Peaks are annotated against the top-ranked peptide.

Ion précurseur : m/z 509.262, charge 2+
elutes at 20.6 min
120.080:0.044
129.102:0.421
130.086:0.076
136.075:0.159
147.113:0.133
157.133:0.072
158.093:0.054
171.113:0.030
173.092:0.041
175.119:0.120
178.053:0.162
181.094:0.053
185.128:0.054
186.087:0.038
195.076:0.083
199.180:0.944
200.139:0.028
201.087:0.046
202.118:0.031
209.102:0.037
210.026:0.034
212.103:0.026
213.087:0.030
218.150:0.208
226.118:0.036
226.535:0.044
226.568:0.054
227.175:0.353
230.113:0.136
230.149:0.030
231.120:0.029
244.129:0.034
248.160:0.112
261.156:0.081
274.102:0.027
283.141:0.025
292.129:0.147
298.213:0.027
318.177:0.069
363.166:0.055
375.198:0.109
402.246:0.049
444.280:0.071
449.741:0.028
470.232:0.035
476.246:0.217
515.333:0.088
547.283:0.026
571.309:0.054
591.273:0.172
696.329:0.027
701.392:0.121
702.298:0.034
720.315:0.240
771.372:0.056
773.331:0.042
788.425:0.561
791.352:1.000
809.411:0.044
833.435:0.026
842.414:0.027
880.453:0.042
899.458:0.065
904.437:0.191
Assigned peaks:
| m/z | ion |
|---|---|
| 147.113 | y1 |
| 261.156 | y2 |
| 318.177 | y3 |
| 375.198 | y4 |
| 476.246 | y5 |
| 591.273 | y6 |
| 720.315 | y7 |
| 791.352 | y8 |
| 904.437 | y9 |
| 227.175 | b2 |
| 298.213 | b3 |
| 129.102 | y1-H2O |
| 130.086 | y1-NH3 |
| 244.129 | y2-NH3 |
| 230.113 | y5-NH3^2+ |
| 702.298 | y7-H2O |
| 199.180 | a2 |
| 157.133 | internal LA-CO |
| 173.092 | internal AE-CO |
| 185.128 | internal LA |
| 201.087 | internal AE |
| 274.102 | internal DTG |
Interpretation: LLAEDTGGNK, 99%
Explained intensity: 60% | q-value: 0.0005 | Protein: Probable chemoreceptor glutamine deamidase CheD (cheD, H9U9Y9) | Protein positions: 121-130
Likely co-fragmented peptide: TQSGEIQVR (2+), giving y1 175.119, y3 402.246, y4 515.333, y6 701.392, y7 788.425

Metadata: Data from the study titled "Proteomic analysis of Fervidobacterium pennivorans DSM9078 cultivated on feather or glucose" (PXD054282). The sample originates from Fervidobacterium pennivorans DSM 9078. Experimental condition: strain: DSM 9078; genome: CP003260. Proteins were proteolysed with trypsin. The mass spectrometer was Orbitrap Exploris 480.